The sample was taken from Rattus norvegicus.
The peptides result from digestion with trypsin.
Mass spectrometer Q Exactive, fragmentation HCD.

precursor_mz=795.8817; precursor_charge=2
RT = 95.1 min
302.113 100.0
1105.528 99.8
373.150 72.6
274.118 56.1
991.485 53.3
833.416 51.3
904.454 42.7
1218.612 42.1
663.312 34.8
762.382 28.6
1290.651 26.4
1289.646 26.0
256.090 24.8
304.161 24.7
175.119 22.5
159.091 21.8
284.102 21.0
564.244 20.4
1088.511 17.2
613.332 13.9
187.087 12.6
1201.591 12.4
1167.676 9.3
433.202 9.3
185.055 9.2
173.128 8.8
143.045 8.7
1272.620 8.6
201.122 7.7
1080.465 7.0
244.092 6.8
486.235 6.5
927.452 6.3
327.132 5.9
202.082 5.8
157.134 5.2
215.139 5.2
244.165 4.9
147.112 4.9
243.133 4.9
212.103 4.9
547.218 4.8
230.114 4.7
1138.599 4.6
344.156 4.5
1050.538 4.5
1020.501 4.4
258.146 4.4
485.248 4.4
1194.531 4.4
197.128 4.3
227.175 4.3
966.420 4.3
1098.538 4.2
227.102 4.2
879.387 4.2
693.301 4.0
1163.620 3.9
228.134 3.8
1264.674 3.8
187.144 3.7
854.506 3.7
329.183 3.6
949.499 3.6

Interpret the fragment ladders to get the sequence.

For the precursor at m/z 795.8817 in charge state 2+, the neutral mass is 1589.749 Da.

From the C-terminus, the y series, with water plus one proton (19.018) as its origin:
y1 175.119: +156.101 = R
y2 304.161: +129.042 = E
y3 433.202: +129.041 = E
y4 564.244: +131.042 = M
y5 663.312: +99.068 = V
y6 762.382: +99.070 = V
y7 833.416: +71.034 = A
y8 904.454: +71.038 = A
y9 991.485: +87.031 = S
y10 1105.528: +114.043 = N
y11 1218.612: +113.084 = L/I
y12 1289.646: +71.034 = A
Remaining mass between the last y ion and MH+: 301.11 = a gap that could be D + W

Here is the b series, read from the N-terminus and starting from a proton (1.007):
b2 302.113: +301.106 = a gap that could be D + W
b3 373.150: +71.037 = A
b4 486.235: +113.085 = L/I

Partial sequence: {301.106}ALNSAAVVMEER. L = Leu or Ile.

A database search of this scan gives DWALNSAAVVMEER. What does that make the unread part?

Gap 301.106 -> DW (301.106)
The peptide's calculated mass is 1589.751 Da.

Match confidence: almost certain, 99%
Ion assignments: 302.113 (b2+) | 1105.528 (y10+) | 373.150 (b3+) | 274.118 (a2+) | 991.485 (y9+) | 833.416 (y7+) | 904.454 (y8+) | 1218.612 (y11+) | 663.312 (y5+) | 762.382 (y6+) | 1290.651 (y12+ M+1) | 1289.646 (y12+) | 304.161 (y2+) | 175.119 (y1+) | 159.091 (immonium W) | 284.102 (b2-H2O+) | 564.244 (y4+) | 1088.511 (y10-NH3+) | 1201.591 (y11-NH3+) | 433.202 (y3+) | 1272.620 (y12-NH3+) | 486.235 (b4+) | 202.082 (internal-NS) | 212.103 (internal-SAA-H2O) | 547.218 (y4-NH3+) | 230.114 (internal-SAA) | 344.156 (internal-NSAA) | 485.248 (internal-WALN) | 228.134 (internal-LN) | 329.183 (internal-SAAV)